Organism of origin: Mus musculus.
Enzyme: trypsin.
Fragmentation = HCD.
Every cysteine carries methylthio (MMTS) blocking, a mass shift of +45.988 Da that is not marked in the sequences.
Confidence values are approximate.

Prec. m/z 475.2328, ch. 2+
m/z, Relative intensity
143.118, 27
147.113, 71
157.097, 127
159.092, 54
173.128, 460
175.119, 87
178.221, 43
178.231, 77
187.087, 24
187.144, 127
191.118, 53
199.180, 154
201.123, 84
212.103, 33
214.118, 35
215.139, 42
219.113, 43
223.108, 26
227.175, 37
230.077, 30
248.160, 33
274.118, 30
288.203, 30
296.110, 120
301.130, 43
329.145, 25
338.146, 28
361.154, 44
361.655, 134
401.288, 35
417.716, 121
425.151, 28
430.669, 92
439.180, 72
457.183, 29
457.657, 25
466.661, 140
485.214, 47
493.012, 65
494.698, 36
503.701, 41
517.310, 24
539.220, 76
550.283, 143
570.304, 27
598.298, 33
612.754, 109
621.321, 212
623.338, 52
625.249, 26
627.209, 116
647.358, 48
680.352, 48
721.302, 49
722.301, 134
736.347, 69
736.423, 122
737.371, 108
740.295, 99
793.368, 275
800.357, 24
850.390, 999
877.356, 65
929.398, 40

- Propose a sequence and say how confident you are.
  VGGDACLLR
Confidence in the match: 99%

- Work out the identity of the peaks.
  175.12 = y1+ | 288.20 = y2+ | 401.29 = y3+ | 550.28 = y4+ | 621.32 = y5+ | 736.35 = y6+ | 793.37 = y7+ | 850.39 = y8+ | 157.10 = b2+ | 214.12 = b3+ | 329.15 = b4+ | 230.08 = internal GGD